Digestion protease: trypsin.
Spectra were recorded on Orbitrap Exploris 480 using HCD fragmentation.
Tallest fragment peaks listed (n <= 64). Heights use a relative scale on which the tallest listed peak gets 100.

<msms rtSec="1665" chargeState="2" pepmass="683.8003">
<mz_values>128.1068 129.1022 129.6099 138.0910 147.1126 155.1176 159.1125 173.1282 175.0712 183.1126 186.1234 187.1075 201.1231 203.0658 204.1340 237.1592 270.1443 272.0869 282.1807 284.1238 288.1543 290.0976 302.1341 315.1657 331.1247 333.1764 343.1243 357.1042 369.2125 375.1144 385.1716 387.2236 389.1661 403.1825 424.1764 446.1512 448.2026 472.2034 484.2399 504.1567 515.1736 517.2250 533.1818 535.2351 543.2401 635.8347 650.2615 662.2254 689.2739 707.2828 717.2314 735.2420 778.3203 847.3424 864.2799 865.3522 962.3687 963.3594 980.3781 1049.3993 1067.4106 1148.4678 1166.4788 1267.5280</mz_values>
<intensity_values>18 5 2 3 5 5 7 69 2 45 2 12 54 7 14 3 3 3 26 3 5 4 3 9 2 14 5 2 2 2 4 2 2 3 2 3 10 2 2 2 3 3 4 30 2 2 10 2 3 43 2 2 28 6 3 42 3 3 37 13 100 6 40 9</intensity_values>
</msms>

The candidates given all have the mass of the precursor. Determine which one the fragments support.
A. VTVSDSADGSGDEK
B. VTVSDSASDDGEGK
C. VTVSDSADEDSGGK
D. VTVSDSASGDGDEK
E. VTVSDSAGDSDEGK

VTVSDSAGDSDEGK, choice E. b and y ions matched to peaks: 12 for A, 12 for B, 11 for C, 11 for D and 15 for E.

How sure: almost certain, 99%
Ions assigned: 129.1022 y1-18 | 147.1126 y1 | 173.1282 a2 | 175.0712 int SD-28 | 183.1126 b2-18 | 186.1234 y2-18 | 187.1075 y2-17 | 201.1231 b2 | 203.0658 int SD | 204.1340 y2 | 270.1443 int TVS-18 | 272.0869 int SDS-18 | 282.1807 b3-18 | 284.1238 int VSD-18 | 288.1543 int TVS | 290.0976 int SDS | 302.1341 int VSD | 315.1657 y3-18 | 331.1247 int DSAG | 333.1764 y3 | 369.2125 b4-18 | 375.1144 int GDSD | 387.2236 b4 | 389.1661 int VSDS | 403.1825 int TVSD | 424.1764 y9-18^2+ | 448.2026 y4 | 484.2399 b5-18 | 517.2250 y5-18 | 535.2351 y5 | 650.2615 y6 | 689.2739 y7-18 | 707.2828 y7 | 778.3203 y8 | 847.3424 y9-18 | 865.3522 y9 | 962.3687 y10-18 | 963.3594 y10-17 | 980.3781 y10 | 1049.3993 y11-18 | 1067.4106 y11 | 1148.4678 y12-18 | 1166.4788 y12 | 1267.5280 y13